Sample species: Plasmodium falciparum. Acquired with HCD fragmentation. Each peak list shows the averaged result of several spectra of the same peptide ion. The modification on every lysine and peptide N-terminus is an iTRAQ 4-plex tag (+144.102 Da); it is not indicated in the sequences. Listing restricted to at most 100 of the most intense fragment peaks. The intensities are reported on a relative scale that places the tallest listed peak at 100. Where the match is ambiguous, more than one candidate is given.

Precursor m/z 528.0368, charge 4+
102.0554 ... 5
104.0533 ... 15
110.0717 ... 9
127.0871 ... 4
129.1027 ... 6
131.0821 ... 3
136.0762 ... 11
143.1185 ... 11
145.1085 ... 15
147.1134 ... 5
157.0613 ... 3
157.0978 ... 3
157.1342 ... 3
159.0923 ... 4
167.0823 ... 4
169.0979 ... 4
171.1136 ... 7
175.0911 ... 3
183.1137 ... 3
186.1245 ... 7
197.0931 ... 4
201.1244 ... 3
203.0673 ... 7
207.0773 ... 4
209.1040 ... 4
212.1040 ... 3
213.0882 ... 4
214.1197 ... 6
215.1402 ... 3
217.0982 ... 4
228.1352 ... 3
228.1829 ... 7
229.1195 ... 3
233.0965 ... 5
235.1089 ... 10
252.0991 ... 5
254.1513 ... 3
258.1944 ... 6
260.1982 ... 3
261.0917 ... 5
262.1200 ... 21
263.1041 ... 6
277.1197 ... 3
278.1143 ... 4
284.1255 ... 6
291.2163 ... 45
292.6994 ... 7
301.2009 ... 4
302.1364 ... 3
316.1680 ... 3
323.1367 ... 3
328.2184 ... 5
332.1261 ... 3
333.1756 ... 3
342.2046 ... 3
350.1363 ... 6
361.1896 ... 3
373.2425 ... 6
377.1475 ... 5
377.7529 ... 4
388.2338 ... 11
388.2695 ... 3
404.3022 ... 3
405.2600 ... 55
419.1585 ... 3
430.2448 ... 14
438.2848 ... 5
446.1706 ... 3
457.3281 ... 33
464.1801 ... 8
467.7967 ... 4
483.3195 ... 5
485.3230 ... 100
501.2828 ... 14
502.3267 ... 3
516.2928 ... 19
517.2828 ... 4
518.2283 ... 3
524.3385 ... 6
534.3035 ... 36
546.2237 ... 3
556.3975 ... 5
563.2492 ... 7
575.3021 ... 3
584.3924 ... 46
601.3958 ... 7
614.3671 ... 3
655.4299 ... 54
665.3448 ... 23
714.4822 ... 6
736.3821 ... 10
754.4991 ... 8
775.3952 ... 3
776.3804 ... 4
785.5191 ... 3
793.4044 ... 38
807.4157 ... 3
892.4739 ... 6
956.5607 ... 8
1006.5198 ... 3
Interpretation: LNLVAVSDFNVGAMENK [99%]
PTMs: only the fixed ones
Molecular formula: C87[13C]6H153N23[15N]2O28S
Calculated mass: 2108.1180 Da
Backbone bonds with an ion: 14 of 16
From protein: Aminopeptidase N (M1AAP, O96935)
Protein's organism: Plasmodium falciparum
Residues the ladder does not order: N2-L3, S7-D8
Fragment assignments:
291.22 y1
405.26 y2
534.30 y3
665.34 y4
333.18 y4^2+
736.38 y5
793.40 y6
892.47 y7
1006.52 y8
258.19 b1
485.32 b3
584.39 b4
655.43 b5
754.50 b6
956.56 b8
388.23 y2-NH3
516.29 y3-H2O
775.40 y6-H2O
776.38 y6-NH3
457.33 a3
556.40 a4
129.10 VG-CO internal
143.12 VA-CO internal
157.10 VG internal
171.11 VA internal
186.12 NV-CO internal
203.07 SD internal
214.12 NV internal
228.14 NL internal
233.10 ME-CO internal
235.11 DF-CO internal
261.09 ME internal
262.12 FN internal
263.10 DF internal
284.13 VSD-H2O internal
302.14 VSD internal
332.13 AME internal
350.14 SDF internal
361.19 FNV internal
377.15 DFN internal
446.17 AMEN internal
464.18 SDFN internal
102.06 imm(E)
104.05 imm(M)
145.11 whole tag